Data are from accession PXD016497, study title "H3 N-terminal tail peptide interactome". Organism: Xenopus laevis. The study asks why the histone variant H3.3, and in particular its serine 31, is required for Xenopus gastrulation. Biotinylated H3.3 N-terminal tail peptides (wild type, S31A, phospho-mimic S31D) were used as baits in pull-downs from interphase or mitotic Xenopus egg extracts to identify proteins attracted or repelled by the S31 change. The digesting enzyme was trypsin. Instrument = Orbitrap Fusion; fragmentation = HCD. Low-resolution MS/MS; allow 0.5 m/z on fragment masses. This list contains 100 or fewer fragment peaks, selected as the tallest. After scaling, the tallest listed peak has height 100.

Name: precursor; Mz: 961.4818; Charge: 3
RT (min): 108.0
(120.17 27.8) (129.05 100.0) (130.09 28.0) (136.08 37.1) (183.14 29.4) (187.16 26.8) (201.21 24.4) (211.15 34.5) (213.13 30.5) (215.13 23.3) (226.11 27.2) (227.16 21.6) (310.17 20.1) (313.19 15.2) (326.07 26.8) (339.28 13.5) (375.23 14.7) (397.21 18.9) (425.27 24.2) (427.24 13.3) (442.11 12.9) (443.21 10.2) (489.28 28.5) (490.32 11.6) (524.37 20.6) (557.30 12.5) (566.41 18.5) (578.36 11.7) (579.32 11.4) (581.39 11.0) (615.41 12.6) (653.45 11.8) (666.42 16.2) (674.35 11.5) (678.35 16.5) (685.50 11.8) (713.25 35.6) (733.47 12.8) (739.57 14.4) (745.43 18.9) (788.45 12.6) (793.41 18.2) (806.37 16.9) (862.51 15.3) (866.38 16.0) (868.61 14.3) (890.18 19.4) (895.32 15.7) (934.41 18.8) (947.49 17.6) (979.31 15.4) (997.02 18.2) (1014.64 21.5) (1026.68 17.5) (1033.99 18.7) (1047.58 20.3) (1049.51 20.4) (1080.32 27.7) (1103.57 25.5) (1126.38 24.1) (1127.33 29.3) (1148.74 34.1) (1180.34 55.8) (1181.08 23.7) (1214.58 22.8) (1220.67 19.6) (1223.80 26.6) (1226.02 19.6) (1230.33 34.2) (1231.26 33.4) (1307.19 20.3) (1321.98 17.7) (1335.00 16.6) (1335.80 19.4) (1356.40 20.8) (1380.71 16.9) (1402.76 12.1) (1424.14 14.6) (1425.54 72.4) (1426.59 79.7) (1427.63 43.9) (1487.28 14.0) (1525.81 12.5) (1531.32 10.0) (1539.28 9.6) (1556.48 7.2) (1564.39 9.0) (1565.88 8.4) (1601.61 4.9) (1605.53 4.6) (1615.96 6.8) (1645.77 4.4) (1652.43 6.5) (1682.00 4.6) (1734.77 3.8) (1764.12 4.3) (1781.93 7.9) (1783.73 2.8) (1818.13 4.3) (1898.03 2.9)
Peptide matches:
* VDPLVSLMM[Oxidation]VEKVPDSTYEMIGGLDK, probability 0.70
* VDPLVSLM[Oxidation]MVEKVPDSTYEMIGGLDK, probability 0.30
The fragments leave the site open.
Measured neutral mass: 2881.424 Da
Fragment ions (top candidate): y3 at 375.23 | y5 at 489.28 | y7 at 733.47 | y8 at 862.51 | y10 at 1126.38 | y13 at 1425.54 | y13++ at 713.25 | y16 at 1781.93 | y18++ at 1014.64 | y19++ at 1080.32 | y21++ at 1180.34 | y24++ at 1335.00 | y24+++ at 890.18 | b2 at 215.13 | b4 at 425.27 | b4++ at 213.13 | b5 at 524.37 | b22++ at 1226.02 | y1-H2O at 129.05 | y22-H2O++ at 1220.67 | a2 at 187.16 | a4 at 397.21 | Imm-Y at 136.08 | y5 isotope at 490.32 | y13 isotope at 1426.59